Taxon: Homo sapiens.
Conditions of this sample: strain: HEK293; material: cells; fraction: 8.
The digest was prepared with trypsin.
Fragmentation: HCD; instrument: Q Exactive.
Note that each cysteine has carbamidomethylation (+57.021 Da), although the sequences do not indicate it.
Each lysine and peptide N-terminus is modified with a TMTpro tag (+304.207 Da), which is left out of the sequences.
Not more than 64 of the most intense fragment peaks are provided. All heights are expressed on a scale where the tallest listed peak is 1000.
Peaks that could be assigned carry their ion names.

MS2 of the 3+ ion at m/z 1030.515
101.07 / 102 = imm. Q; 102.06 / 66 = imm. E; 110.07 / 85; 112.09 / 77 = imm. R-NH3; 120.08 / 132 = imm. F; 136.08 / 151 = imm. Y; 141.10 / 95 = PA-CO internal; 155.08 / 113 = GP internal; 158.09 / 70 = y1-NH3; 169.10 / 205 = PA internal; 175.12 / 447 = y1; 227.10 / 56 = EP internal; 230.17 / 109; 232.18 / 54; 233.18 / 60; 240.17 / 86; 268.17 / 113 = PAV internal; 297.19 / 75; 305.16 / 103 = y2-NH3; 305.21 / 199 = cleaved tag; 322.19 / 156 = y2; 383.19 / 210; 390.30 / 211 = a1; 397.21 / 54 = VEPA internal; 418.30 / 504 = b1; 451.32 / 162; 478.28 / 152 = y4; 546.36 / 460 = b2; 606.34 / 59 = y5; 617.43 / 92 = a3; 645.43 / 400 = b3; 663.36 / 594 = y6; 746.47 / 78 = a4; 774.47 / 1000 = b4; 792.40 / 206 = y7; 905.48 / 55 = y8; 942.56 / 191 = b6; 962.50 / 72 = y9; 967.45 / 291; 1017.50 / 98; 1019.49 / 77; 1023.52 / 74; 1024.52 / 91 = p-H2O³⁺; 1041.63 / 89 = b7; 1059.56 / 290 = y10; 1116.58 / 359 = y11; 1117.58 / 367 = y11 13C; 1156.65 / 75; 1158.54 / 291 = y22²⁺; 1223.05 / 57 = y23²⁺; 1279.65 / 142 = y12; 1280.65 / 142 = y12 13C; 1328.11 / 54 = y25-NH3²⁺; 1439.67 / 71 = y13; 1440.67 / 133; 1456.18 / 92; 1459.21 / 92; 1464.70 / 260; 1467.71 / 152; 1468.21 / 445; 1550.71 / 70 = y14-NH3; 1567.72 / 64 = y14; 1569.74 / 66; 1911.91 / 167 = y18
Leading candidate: LQVEPAVDTSGVQCYGPGIEGQGVFR + a sodium ion in place of a proton (+21.982 Da) (site open)
Probability correct: 0.90
Protein's organism: Homo sapiens
Measured neutral mass: 3088.523 Da